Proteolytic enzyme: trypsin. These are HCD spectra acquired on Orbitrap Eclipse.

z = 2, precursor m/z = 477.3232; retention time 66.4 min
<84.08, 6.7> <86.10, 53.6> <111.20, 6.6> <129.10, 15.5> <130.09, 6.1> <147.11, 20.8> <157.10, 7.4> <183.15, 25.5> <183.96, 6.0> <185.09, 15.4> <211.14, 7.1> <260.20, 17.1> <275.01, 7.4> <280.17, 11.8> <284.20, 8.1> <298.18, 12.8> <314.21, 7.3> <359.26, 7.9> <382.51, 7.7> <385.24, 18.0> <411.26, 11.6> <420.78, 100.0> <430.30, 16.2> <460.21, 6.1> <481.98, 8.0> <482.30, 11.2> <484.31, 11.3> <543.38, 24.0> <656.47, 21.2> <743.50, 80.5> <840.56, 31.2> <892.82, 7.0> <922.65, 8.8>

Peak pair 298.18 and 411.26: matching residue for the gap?
The residue matching the gap of 113.08 is leucine or isoleucine (L/I), residue mass 113.08.

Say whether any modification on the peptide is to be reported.
The answer is no.

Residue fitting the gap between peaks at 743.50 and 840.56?
The peaks are 97.06 apart, matching proline (P) with residue mass 97.05.

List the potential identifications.
LPSLIAVLK (prob. 99%)

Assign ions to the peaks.
420.78 -> y8^2+; 743.50 -> y7; 86.10 -> immonium L/I; 840.56 -> y8; 183.15 -> a2; 543.38 -> y5; 656.47 -> y6; 147.11 -> y1; 385.24 -> int. SLIA; 260.20 -> y2; 430.30 -> y4; 129.10 -> y1-H2O; 185.09 -> int. PS; 298.18 -> b3; 280.17 -> b3-H2O; 411.26 -> b4; 482.30 -> int. PSLIA; 284.20 -> int. IAV; 359.26 -> y3; 157.10 -> int. PS-CO; 314.21 -> int. SLI; 211.14 -> b2; 84.08 -> immonium K-NH3; 130.09 -> y1-NH3

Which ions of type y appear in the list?
y1, y2, y3, y4, y5, y6, y7 and y8.

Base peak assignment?
That peak, m/z 420.78, is y8^2+: the last 8 residues (PSLIAVLK), charge 2+.

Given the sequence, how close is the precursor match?
The calculated m/z equals 477.3233; accordingly, the error equals -0.3 ppm.

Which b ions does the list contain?
b2, b3 and b4.